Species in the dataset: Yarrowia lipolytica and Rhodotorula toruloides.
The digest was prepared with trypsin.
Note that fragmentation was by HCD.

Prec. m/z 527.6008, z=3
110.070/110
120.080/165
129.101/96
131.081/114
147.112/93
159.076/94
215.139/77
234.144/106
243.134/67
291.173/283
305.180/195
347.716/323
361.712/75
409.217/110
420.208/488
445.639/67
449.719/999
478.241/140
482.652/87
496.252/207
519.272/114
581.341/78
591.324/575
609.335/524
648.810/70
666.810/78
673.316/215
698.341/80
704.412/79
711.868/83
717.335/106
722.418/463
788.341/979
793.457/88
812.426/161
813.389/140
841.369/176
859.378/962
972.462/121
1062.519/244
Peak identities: 147.112: y1, 234.144: y2, 305.180: y3, 420.208: y4, 519.272: y5, 673.316: y7, 788.341: y8, 859.378: y9, 972.462: y10, 711.868: y14++, 159.076: b2, 409.217: b4, 496.252: b5, 609.335: b6, 722.418: b7, 361.712: b7++, 793.457: b8, 1062.519: b11, 129.101: y1-H2O, 841.369: y9-H2O, 478.241: b5-H2O, 591.324: b6-H2O, 704.412: b7-H2O, 131.081: a2, 581.341: a6, 110.070: imm H
Peptide call: SALHSILADD[-18.0106]GVDASK, probability 80% / SALHSILAD[-18.0106]DGVDASK, probability 5%
From protein: Cyclopropane-fatty-acyl-phospholipid synthase (FGENESH: predicted gene_4.199, A0A0K3CDA0)
Location: 167-182
Organism: Rhodotorula toruloides